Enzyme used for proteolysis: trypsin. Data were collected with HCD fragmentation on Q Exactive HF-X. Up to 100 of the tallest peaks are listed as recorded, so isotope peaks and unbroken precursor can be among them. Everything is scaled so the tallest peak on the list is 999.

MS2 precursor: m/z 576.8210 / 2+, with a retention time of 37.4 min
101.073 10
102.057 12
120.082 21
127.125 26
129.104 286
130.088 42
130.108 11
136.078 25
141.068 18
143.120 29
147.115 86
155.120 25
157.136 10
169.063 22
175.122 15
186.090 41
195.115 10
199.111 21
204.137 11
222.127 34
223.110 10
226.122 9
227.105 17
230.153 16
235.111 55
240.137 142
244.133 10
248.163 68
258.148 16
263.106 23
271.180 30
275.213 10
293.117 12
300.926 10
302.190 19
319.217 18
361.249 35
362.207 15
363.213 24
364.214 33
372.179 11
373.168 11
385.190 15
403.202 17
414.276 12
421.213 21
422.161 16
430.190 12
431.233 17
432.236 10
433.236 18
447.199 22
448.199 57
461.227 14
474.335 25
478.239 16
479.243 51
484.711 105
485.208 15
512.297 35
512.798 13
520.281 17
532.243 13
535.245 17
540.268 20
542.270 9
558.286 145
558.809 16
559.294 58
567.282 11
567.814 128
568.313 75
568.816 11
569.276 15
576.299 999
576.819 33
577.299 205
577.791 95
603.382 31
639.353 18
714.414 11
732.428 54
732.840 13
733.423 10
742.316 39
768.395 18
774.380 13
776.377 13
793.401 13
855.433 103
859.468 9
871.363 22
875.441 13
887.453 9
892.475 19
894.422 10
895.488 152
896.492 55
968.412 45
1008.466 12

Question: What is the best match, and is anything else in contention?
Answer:
#1 EKYEELLTK	very strong, 99%

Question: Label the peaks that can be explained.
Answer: y1-H2O 129.10, y7 895.49, b2-H2O 240.14, parent-H2O++ 567.81, y1 147.12, parent-H2O++ 13C 568.31, y2 248.16, y7 13C 896.49, y6 732.43, y1-NH3 130.09, y8++ 512.30, y3 361.25, parent++ 576.82, y5 603.38, y4 474.34, imm(Y) 136.08, b3 421.21, y5++ 302.19, b3-H2O 403.20, internal YEEL 535.25, a2 230.15, internal YEE 422.16, b2 258.15, y8++ 13C 512.80, b6-H2O 774.38, b4-H2O 532.24, a1 102.06, y6-H2O 714.41, y1-H2O 13C 130.11, internal EEL 372.18, parent-H2O++ 13C2 568.82
Likely co-fragmented peptide: DFVDRFNNK [z=2] - b2 263.11, y6 793.40, y7 892.48, b7 894.42, b8 1008.47